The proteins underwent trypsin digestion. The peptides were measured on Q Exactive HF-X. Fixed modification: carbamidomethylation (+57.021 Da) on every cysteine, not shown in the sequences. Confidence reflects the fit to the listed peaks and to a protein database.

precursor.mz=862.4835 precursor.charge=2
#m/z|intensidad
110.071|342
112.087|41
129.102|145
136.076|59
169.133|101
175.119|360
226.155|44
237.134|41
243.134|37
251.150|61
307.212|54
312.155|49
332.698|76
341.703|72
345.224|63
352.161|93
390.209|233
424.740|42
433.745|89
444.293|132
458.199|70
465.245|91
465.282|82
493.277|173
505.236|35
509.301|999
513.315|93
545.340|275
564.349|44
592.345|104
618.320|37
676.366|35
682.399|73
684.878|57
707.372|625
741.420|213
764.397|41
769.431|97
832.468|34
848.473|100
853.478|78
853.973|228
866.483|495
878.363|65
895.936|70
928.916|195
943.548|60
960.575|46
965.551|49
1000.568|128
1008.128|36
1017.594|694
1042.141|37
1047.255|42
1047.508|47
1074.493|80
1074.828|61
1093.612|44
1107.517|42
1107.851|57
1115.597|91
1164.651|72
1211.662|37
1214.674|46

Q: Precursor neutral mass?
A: Neutral mass = 2 × (m/z − 1.00728) = 1722.952 Da.

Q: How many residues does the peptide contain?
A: The peptide has 15 residues.

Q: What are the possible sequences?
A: LELHVDGPPPRPQLR (confident)

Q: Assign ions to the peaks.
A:
175.119: y1
513.315: y4
960.575: y8
1017.594: y9
509.301: y9^2+
684.878: y12^2+
741.420: y13^2+
243.134: b2
493.277: b4
592.345: b5
707.372: b6
764.397: b7
1211.662: b11
943.548: y8-17
1000.568: y9-17
1115.597: y10-17
1214.674: y11-17
676.366: y12-17^2+
465.282: a4
564.349: a5
853.478: p-18^2+
853.973: p-17^2+
237.134: internal-HV
251.150: internal-LH
352.161: internal-HVD
465.245: internal-LHVD
110.071: imm. H
112.087: imm. R-17

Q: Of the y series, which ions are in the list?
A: y1, y4, y8, y9, y12 and y13.

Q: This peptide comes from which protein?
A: Alpha-1B-glycoprotein (A1BG, P04217, Homo sapiens), residues 392 to 406.

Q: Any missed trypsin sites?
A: Missed cleavages: none.